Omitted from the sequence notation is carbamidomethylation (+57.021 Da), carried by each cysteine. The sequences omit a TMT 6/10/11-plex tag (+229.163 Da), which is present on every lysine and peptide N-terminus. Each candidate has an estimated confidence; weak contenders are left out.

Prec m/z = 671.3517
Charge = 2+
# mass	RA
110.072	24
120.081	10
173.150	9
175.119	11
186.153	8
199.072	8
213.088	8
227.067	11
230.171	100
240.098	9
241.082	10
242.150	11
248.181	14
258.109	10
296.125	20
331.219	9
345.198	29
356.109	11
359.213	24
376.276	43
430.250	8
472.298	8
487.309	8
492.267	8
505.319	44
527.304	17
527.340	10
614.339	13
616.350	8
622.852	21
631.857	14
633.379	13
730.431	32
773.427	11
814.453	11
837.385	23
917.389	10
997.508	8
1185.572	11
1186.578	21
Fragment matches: 120.081 imm(F), 230.171 intact tag, 345.198 b1+, 376.276 y1+, 487.309 y2-H2O+, 492.267 b2+, 505.319 y2+, 837.385 b5+, 997.508 y6+
Call: N(deam)FTEN(deam)EK
Posterior probability: 99%
Other candidates: none found
Modified residues: deamidation on N1 and deamidation on N5
Chemical formula: C53[13C]8H94N10[15N]2O21
Precursor error: +1.7 ppm
Matched intensity: 40%
Cleavages seen: 4 of 6
Protein: Gamma-glutamyl hydrolase (Ggh, Q9Z0L8)
Position in protein: 202-208
Organism: Mus musculus
Order not shown by the fragments: T3-N5

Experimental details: The origin of the sample is Mus musculus. Experimental condition: strain: C57BL/6J; material: pancreatic islets.